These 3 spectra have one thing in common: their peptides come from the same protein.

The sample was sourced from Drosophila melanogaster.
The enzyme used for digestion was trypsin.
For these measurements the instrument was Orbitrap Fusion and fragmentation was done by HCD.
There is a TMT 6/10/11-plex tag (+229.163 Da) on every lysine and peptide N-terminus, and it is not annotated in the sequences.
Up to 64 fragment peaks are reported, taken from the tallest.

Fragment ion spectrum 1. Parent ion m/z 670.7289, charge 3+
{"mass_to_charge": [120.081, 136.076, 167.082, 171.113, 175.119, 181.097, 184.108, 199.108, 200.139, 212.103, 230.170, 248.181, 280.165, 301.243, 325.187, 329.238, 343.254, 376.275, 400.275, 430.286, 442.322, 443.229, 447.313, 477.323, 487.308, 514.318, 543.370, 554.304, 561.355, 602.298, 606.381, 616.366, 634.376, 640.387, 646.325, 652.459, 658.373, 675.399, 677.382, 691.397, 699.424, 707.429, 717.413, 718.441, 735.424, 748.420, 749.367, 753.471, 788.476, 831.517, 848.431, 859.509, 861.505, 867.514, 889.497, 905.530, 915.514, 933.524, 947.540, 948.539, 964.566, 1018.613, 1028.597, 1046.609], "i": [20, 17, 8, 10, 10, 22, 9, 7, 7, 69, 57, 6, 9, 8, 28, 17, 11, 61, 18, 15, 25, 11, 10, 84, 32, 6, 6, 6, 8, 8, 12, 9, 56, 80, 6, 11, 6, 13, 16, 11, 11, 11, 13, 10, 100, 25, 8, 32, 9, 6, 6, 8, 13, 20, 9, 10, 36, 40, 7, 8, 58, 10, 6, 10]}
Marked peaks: {"735.424": "b5", "477.323": "y2", "640.387": "y3", "212.103": "int(PN)", "376.275": "y1", "964.566": "y6", "230.170": "cleaved tag", "634.376": "b4", "933.524": "b7", "915.514": "b7-H2O", "487.308": "b3", "753.471": "y4", "325.187": "int(IPN)", "181.097": "int(TP-H2O)", "867.514": "y5", "120.081": "immonium F", "400.275": "b2", "136.076": "immonium Y", "329.238": "b1", "717.413": "b5-H2O", "606.381": "a4", "707.429": "a5", "1046.609": "b8", "1018.613": "a8", "171.113": "int(TP-CO)", "905.530": "a7", "184.108": "int(PN-CO)", "616.366": "b4-H2O", "301.243": "a1", "199.108": "int(TP)", "947.540": "y6-NH3", "1028.597": "b8-H2O"}
Candidates:
1) VASFTPTIPNLYTK [almost certain]

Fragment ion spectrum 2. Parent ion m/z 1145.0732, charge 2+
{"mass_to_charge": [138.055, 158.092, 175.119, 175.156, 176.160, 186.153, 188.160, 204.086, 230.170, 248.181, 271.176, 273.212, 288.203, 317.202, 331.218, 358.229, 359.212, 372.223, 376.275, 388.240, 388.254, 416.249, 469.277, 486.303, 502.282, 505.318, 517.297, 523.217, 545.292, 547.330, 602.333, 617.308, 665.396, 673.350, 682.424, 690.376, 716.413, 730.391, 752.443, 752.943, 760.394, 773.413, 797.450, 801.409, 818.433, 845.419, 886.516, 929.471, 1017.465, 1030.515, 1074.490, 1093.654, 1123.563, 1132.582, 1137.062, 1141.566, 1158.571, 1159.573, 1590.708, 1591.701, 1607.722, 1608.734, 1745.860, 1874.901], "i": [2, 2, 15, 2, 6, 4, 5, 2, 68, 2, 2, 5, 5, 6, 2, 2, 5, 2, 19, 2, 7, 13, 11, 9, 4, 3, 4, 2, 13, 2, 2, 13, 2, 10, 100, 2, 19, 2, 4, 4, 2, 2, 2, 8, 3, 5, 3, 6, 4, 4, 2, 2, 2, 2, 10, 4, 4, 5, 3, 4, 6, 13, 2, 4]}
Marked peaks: {"682.424": "y6", "230.170": "cleaved tag", "175.119": "y1", "416.249": "b1", "545.292": "b2", "469.277": "y4-NH3", "673.350": "b3", "486.303": "y4", "801.409": "b4", "388.254": "a1", "929.471": "b5", "1607.722": "b11", "288.203": "y2", "1159.573": "b7+i", "517.297": "a2", "1158.571": "b7", "1030.515": "b6", "1591.701": "b11-NH3+i", "1590.708": "b11-NH3", "271.176": "y2-NH3", "158.092": "y1-NH3", "773.413": "a4", "372.223": "y3-NH3", "665.396": "y6-NH3", "797.450": "y7"}
Candidates:
1) WEQQQTQNGYDPVPTLR [almost certain]

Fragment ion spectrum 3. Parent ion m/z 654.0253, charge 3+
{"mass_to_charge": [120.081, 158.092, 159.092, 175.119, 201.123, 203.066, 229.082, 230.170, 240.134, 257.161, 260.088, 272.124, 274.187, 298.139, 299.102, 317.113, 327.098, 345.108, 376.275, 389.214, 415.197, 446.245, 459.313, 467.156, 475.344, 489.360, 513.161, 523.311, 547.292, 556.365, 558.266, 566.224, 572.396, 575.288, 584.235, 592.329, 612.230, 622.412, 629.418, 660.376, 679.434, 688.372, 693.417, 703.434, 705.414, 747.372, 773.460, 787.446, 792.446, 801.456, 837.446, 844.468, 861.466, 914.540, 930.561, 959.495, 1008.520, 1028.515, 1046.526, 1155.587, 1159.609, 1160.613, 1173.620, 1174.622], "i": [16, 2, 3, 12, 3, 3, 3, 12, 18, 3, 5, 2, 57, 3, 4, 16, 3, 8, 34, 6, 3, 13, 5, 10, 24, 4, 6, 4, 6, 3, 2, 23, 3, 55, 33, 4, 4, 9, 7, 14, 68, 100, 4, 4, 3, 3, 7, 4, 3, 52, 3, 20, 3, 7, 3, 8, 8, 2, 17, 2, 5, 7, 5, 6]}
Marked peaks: {"688.372": "b4", "274.187": "y2", "575.288": "b3", "801.456": "b5", "844.468": "y7", "1046.526": "y9", "660.376": "a4", "446.245": "b2", "230.170": "cleaved tag", "175.119": "y1", "959.495": "y8", "773.460": "a5", "914.540": "b6", "547.292": "a3", "389.214": "y3", "1174.622": "b9+i", "1173.620": "b9", "260.088": "int(SDG)", "1159.609": "y10", "787.446": "y6", "257.161": "y2-NH3", "159.092": "immonium W", "415.197": "int(LWD)", "203.066": "int(SD)", "201.123": "int(LS)", "1028.515": "y9-H2O", "158.092": "y1-NH3", "272.124": "int(DGV)", "558.266": "y4-NH3"}
Candidates:
1) TDELILSDGVLWDVR [almost certain]

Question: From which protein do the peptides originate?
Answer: Protein mahjong (mahj, Q9W2F2).